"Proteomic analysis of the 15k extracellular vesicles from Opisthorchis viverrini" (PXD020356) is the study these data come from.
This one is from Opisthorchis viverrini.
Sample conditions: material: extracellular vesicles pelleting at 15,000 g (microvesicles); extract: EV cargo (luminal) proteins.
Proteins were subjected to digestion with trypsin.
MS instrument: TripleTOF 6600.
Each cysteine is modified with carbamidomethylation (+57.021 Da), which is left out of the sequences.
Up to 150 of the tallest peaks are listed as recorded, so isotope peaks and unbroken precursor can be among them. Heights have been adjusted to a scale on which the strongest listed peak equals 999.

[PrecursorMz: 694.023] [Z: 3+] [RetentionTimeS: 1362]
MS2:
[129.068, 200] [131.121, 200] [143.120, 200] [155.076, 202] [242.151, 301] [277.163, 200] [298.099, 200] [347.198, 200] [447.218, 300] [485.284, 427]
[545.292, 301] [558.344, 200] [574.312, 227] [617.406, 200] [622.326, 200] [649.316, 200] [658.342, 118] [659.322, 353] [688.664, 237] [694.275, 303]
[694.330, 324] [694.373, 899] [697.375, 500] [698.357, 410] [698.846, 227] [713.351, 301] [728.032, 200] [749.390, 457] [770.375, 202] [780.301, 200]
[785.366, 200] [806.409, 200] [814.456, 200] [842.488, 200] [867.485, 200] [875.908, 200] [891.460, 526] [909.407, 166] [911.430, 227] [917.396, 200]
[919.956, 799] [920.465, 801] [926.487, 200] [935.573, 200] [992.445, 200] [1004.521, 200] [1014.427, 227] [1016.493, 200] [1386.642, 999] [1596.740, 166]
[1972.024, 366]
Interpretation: LQNNLTQTYLGHPDPNVR [strong, 90%]
Molecular formula: C90H142N28O29 | Monoisotopic mass: 2079.0498 Da | Matched intensity: 29% | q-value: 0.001 | Order not shown by the fragments: L1-Q2, N3-L5, Q7-Y9, G11-H12, P13-D14, P15-R18
Identified fragments:
- b2, 242.15
- y4, 485.28
- y6, 697.38
- y12^2+, 698.85
- y13^2+, 749.39
- y8, 891.46
- y16-NH3^2+, 911.43
- y16^2+, 919.96
- y16^2+ isotope, 920.47
- y9, 1004.52